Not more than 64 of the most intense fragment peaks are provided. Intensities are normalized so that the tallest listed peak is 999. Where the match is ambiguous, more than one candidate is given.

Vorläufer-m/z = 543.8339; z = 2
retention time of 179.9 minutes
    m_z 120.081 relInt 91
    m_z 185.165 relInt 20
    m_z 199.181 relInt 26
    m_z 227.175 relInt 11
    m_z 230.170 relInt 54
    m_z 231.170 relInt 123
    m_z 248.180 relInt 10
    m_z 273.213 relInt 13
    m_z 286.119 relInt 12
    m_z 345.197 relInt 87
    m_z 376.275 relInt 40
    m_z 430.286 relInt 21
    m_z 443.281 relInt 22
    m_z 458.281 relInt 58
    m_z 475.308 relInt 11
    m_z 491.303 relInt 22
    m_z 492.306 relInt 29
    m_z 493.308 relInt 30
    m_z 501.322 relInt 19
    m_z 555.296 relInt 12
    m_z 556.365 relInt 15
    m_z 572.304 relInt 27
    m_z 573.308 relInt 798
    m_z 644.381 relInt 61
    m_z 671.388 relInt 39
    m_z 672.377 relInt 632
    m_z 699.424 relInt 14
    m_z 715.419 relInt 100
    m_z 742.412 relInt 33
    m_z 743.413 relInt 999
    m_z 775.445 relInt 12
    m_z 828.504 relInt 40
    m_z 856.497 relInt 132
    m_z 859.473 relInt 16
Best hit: [+229.1629]-DLDVAILV
Probability correct: 99%
Chemical formula: C47[13C]4H88N9[15N]O15 | Calculated monoisotopic mass: 1085.6535 Da | Bond coverage: 6 of 7 | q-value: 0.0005 | Measured neutral mass: 1085.653 Da | Termini: one end was not made by the enzyme | Stretches of unproven order: L7-V8
Peak assignments:
199.18,internal IL-CO
227.18,internal IL
230.17,tag ion
231.17,y2
345.20,b1
430.29,a2
458.28,b2
555.30,b3-H2O
573.31,b3
644.38,a4
672.38,b4
715.42,a5
743.41,b5
828.50,a6
856.50,b6

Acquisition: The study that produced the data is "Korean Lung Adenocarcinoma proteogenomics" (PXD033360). Organism(s): Homo sapiens. Conditions of this sample: material: lung tissue; clinical group: never-smoker lung adenocarcinoma without EGFR or ALK alteration; extract: tryptic peptides, high-pH reversed-phase fraction, global proteome; fraction: 9. The digestion used trypsin. Fragmentation by HCD; spectra measured on Q Exactive.